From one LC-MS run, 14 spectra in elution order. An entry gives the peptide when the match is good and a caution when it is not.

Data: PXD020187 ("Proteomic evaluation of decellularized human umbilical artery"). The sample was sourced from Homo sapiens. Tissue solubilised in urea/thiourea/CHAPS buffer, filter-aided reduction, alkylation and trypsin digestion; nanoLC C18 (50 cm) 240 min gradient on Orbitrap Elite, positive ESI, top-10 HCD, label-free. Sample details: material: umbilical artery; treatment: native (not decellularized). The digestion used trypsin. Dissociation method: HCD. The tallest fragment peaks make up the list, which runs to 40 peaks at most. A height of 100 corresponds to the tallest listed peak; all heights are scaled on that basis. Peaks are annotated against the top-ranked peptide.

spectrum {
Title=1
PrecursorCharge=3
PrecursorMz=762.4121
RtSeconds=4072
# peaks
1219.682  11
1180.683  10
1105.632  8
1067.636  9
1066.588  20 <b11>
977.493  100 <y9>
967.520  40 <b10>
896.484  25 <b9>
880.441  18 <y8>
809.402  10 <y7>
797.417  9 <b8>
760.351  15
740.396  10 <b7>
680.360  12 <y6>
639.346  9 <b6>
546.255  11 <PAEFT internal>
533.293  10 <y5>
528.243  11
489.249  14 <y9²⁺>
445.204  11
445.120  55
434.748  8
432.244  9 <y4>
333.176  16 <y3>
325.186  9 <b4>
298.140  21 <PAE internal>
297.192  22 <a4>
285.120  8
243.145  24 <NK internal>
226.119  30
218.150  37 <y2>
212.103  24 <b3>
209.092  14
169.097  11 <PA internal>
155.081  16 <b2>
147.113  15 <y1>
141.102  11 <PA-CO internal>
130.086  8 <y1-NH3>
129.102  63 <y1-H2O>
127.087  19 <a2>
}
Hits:
#1 GPGLEK[Carbamidomethyl]TGVAVNKPAEFTVDAK - 65%
#2 GPGLE[Carbamidomethyl]KTGVAVNKPAEFTVDAK - 5%
Observed mass: 2284.214 Da

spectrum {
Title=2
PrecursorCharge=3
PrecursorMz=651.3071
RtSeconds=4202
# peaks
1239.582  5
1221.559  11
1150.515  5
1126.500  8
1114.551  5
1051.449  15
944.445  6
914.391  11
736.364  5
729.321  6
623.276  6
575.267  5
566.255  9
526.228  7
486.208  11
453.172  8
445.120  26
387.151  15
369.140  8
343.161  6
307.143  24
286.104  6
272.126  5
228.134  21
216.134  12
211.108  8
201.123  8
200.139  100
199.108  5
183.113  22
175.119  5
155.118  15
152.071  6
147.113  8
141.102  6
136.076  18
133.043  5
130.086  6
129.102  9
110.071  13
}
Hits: unknown
Observed mass: 1950.899 Da

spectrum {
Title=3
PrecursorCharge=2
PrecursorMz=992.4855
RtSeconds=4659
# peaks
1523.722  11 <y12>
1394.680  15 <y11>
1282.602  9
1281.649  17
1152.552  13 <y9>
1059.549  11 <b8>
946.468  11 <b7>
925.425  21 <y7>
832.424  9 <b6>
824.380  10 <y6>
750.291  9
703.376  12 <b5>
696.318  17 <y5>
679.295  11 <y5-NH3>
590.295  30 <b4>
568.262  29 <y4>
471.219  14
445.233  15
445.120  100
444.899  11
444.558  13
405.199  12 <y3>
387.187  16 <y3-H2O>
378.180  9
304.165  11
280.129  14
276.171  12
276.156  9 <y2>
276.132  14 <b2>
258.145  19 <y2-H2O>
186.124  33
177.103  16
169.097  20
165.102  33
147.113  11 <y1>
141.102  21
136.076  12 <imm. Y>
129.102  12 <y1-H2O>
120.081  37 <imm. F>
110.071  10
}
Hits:
#1 FQK[Carbamidomethyl]EIENLTQQYEEK - 75%
#2 [Carbamidomethyl]-FQKEIENLTQQYEEK - 10%
Observed mass: 1982.956 Da

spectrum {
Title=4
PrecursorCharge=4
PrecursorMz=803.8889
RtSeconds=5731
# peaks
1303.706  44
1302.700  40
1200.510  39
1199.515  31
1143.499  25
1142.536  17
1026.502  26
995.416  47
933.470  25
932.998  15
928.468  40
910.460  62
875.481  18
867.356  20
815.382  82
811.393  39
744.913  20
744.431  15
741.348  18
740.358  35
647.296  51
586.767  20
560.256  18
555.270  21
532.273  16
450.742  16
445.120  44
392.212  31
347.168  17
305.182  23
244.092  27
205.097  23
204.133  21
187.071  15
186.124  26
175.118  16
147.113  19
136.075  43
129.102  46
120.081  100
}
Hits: not identified
Observed mass: 3211.526 Da

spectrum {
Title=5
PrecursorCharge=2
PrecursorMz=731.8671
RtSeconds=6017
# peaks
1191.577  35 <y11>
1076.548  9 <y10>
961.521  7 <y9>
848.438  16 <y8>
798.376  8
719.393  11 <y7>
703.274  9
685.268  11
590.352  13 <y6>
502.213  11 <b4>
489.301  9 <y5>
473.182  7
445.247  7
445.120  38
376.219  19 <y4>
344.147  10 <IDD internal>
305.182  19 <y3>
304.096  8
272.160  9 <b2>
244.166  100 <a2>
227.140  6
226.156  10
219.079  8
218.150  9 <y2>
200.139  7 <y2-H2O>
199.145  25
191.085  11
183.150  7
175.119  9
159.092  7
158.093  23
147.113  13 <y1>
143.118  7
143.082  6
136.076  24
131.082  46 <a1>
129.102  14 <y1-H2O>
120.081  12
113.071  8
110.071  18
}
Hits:
#1 [Carbamidomethyl]-TIDDLEETLASAK - 50%
Observed mass: 1461.720 Da

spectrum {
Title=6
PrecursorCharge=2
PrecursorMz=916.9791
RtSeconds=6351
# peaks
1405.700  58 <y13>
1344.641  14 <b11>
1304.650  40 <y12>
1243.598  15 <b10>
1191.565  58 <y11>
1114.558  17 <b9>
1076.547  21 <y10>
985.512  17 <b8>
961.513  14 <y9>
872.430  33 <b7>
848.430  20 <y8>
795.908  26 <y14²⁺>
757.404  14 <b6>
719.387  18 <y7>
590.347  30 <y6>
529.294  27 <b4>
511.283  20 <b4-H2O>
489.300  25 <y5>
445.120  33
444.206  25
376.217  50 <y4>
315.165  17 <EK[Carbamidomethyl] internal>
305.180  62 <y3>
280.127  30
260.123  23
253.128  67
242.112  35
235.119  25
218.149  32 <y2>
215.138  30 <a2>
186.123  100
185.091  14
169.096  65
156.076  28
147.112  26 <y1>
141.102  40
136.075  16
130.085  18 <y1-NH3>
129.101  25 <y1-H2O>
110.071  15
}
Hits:
#1 LEK[Carbamidomethyl]TIDDLEETLASAK - 70%
Observed mass: 1831.944 Da

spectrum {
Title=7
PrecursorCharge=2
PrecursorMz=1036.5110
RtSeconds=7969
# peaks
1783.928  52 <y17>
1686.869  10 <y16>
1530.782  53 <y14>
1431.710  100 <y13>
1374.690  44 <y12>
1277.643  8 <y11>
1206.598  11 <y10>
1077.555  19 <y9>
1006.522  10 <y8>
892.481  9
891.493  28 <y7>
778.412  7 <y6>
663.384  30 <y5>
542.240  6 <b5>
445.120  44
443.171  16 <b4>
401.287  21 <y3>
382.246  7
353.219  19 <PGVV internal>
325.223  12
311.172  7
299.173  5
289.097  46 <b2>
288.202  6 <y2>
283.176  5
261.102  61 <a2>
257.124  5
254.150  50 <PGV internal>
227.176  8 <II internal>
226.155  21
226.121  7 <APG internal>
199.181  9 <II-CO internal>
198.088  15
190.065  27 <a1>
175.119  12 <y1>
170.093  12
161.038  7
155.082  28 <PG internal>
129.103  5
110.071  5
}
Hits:
#1 [Carbamidomethyl]-C[Carbamidomethyl]APGVVGPAEADIDFDIIR - 65%
Observed mass: 2071.007 Da

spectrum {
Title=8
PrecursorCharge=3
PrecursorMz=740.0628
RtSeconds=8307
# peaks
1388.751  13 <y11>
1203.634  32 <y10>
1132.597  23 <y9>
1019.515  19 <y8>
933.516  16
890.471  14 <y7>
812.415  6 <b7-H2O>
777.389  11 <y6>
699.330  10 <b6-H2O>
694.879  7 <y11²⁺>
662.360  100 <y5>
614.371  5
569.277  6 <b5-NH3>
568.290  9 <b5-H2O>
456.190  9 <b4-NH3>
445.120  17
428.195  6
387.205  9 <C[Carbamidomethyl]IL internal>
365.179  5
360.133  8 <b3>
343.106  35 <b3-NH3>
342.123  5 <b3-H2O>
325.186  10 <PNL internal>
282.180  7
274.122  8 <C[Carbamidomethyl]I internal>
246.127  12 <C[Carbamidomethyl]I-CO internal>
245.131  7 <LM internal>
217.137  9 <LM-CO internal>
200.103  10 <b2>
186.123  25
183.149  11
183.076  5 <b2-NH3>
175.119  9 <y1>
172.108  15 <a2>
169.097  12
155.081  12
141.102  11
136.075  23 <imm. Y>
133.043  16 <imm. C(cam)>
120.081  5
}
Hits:
#1 QAC[Carbamidomethyl]ILMIK[Carbamidomethyl]ALELDPNLYR - 90%
PTMs: carbamidomethylation on C3 and carbamidomethylation on K8 | Calculated mass: 2217.1650 Da | Intensity explained: 77% | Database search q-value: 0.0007 | Observed mass: 2217.167 Da

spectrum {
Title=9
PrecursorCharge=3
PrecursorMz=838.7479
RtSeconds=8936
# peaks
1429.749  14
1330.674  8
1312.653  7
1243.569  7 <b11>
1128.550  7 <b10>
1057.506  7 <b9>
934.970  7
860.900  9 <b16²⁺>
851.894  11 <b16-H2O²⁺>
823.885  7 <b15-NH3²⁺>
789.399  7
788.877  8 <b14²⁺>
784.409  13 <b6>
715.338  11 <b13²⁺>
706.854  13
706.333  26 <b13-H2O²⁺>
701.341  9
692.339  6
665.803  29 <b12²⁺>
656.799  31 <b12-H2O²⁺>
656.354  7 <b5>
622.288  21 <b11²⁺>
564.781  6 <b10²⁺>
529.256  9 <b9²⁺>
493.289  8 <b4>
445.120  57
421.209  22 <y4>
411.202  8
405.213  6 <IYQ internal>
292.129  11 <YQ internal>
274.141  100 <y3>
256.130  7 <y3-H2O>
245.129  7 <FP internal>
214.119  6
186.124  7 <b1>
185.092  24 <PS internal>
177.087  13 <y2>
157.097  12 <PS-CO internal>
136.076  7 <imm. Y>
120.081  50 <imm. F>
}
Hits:
#1 [Carbamidomethyl]-KGHIYQGSEADSVFSGFLIFPSA - 60%
#2 K[Carbamidomethyl]GHIYQGSEADSVFSGFLIFPSA - 15%
Observed mass: 2513.222 Da

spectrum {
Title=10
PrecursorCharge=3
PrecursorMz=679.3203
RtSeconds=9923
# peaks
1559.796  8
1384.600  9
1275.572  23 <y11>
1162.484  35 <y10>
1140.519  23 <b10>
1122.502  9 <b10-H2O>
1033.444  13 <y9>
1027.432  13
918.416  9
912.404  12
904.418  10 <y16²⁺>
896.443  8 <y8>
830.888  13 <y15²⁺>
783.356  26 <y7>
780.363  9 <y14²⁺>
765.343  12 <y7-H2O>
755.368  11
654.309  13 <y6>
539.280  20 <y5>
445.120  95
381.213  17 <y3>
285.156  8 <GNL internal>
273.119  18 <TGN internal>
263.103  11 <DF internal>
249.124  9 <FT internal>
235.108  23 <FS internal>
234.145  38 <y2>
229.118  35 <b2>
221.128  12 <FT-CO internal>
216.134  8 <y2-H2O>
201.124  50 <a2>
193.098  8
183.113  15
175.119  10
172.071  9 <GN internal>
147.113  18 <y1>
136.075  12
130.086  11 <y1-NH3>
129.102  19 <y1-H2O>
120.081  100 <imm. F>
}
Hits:
#1 LDFTGNLIEDIEDGTFSK and a sodium ion in place of a proton (+21.982 Da), position not fixed by the fragments - 90%
Observed mass: 2034.939 Da

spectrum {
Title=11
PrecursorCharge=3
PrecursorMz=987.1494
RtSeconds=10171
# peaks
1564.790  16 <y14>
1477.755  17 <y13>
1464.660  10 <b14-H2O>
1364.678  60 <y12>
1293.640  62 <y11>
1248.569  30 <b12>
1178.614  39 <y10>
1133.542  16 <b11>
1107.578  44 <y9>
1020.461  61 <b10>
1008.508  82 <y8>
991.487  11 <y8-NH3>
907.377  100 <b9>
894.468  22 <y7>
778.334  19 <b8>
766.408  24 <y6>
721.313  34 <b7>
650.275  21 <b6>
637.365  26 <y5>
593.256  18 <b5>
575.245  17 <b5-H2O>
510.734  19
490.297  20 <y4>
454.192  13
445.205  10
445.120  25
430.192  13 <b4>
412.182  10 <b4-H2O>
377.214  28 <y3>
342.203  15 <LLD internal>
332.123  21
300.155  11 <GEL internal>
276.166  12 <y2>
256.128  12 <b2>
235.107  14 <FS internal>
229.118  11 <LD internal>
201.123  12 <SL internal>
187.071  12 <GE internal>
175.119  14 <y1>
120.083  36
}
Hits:
#1 [Carbamidomethyl]-TPSSYGAGELLDFSLADAVNQEFLTTR - 70%
Observed mass: 2958.426 Da

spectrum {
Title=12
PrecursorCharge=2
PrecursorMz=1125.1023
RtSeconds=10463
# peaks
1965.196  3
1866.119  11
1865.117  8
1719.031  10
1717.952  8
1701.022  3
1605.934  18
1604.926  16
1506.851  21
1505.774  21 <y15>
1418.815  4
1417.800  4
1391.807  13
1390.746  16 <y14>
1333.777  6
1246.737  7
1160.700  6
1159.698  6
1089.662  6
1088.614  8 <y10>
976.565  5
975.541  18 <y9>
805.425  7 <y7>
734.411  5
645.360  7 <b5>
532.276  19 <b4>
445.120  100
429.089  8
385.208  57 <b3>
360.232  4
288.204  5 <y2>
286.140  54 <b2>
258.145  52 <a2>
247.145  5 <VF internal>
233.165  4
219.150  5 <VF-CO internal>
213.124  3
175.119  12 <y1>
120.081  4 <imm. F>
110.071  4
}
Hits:
#1 [Carbamidomethyl]-DIVFLVDGSSALGLANFNAIR - 75%
Observed mass: 2248.190 Da

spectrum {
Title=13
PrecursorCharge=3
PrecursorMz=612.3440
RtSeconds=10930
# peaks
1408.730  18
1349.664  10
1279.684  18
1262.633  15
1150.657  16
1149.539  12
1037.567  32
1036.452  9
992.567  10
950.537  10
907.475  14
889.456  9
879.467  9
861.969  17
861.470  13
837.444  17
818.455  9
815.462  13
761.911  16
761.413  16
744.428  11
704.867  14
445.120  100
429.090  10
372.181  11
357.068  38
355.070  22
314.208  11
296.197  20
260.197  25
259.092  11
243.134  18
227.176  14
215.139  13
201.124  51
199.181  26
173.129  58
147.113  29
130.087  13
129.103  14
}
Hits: none found
Observed mass: 1834.010 Da

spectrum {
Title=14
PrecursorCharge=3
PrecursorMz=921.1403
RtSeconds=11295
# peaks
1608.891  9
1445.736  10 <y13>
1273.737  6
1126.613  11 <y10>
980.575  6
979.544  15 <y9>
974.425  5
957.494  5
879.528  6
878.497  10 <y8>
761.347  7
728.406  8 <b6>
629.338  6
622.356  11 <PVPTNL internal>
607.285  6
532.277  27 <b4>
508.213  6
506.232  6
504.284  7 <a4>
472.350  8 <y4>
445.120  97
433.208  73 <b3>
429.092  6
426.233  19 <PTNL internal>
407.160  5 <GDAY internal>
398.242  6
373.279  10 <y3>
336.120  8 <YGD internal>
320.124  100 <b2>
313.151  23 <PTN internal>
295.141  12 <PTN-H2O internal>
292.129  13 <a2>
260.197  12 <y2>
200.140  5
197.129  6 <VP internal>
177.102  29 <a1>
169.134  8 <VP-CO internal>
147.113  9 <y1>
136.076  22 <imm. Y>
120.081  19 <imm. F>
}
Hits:
#1 [Carbamidomethyl]-FDLVPVPTNLYGDFFTGDAYVILK - 75%
Observed mass: 2760.399 Da